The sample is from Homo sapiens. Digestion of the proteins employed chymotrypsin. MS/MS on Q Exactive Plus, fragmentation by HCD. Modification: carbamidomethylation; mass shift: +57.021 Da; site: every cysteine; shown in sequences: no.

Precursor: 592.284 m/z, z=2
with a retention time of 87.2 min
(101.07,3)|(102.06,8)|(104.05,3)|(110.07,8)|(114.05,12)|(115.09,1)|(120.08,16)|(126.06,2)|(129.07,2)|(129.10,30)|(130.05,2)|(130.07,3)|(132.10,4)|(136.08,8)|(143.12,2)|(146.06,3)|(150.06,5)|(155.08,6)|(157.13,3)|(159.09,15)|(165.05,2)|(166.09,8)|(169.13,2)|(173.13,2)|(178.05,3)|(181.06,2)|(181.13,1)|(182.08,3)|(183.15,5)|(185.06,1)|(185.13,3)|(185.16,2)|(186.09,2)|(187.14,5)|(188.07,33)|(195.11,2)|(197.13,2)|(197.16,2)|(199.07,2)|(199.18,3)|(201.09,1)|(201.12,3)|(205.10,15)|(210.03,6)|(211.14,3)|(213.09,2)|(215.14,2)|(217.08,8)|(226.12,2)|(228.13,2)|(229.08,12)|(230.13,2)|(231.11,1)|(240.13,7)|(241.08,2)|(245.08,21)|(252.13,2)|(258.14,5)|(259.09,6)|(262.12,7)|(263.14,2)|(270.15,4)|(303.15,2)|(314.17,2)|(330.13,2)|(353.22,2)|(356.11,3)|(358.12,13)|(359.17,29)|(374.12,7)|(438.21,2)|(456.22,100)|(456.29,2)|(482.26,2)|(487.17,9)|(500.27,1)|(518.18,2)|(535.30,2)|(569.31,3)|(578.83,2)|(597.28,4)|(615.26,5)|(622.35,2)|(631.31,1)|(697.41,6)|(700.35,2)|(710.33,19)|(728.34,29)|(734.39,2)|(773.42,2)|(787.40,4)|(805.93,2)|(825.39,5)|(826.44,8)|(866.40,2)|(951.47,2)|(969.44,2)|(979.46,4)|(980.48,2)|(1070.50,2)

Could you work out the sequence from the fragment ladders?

The precursor m/z of 592.284 at charge 2+ translates to a neutral mass of 1182.553 Da.

Start at 19.018 (water plus a proton) and follow the y series from the C-terminus:
y1 205.10: +186.08 = W
y2 262.12: +57.02 = G
y3 359.17: +97.05 = P
y4 456.22: +97.05 = P
y5 569.31: +113.09 = L/I
y7 826.44: +257.13 = a gap that could be A + W, or E + K, or R + T
y9 1070.50: +244.06 = a gap that could be D + E
From the last y ion to the whole peptide (MH+): 113.06 = A with the terminal +42.01

b ions, from the N-terminus, starting at a proton (1.007):
b1 114.05: +113.04 = A with the terminal +42.01
b2 229.08: +115.03 = D
b3 358.12: +129.04 = E
b4 487.17: +129.05 = E
b5 615.26: +128.09 = K
b6 728.34: +113.08 = L/I
b7 825.39: +97.05 = P
Between the last b ion and the whole peptide (MH+ - H2O): 340.16 = a gap of unknown composition

Record: peptide (+42.01)-ADEEKLPPGW, matched; mass 1182.556 Da, calculated. The ladders do not distinguish L from I.

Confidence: firm, 99%
Annotation: 102.06 immonium E; 114.05 b1+; 155.08 int. PG; 159.09 immonium W; 183.15 int. LP-CO; 195.11 int. PP; 201.09 a2+; 205.10 y1+; 211.14 int. LP; 217.08 int. DE-CO; 229.08 b2+; 240.13 int. EK-H2O; 241.08 int. EE-H2O; 245.08 int. DE; 252.13 int. PPG; 258.14 int. EK; 259.09 int. EE; 262.12 y2+; 330.13 a3+; 356.11 int. DEE-H2O; 358.12 b3+; 359.17 y3+; 374.12 int. DEE; 438.21 y4-H2O+; 456.22 y4+; 487.17 b4+; 500.27 int. EEKL; 569.31 y5+; 615.26 b5+; 700.35 a6+; 710.33 b6-H2O+; 728.34 b6+; 825.39 b7+; 826.44 y7+; 1070.50 y9+